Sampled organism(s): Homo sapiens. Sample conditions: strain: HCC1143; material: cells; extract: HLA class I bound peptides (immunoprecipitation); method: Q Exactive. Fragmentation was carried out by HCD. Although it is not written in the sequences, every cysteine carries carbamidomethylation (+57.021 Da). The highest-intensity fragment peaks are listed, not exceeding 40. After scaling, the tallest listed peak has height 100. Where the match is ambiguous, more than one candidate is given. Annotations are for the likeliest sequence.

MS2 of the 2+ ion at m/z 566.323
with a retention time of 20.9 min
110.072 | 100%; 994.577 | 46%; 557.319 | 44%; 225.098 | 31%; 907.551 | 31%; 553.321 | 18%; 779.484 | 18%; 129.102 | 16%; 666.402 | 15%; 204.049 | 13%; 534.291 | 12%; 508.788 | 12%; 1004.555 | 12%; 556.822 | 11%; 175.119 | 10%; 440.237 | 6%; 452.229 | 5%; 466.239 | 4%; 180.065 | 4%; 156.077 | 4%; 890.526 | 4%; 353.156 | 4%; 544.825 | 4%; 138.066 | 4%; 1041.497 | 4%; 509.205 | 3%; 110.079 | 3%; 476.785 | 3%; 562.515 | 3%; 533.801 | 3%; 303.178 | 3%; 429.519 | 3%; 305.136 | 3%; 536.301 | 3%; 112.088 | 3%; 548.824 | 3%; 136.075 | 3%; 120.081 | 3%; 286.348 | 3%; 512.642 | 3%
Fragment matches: 110.07 immonium H, 112.09 immonium R-NH3, 175.12 y1+, 225.10 b2+, 303.18 y2+, 353.16 b3+, 440.24 y3+, 466.24 b4+, 553.32 y4+, 557.32 prec-H2O++, 666.40 y5+, 779.48 y6+, 890.53 y7-NH3+, 907.55 y7+, 994.58 y8+
Top candidate: HSQLIIHQR
P(correct): 50%
Other candidates: HSQLILHQR, probability 50%
These differ only by I and L, which have the same mass.
Observed mass: 1130.631 Da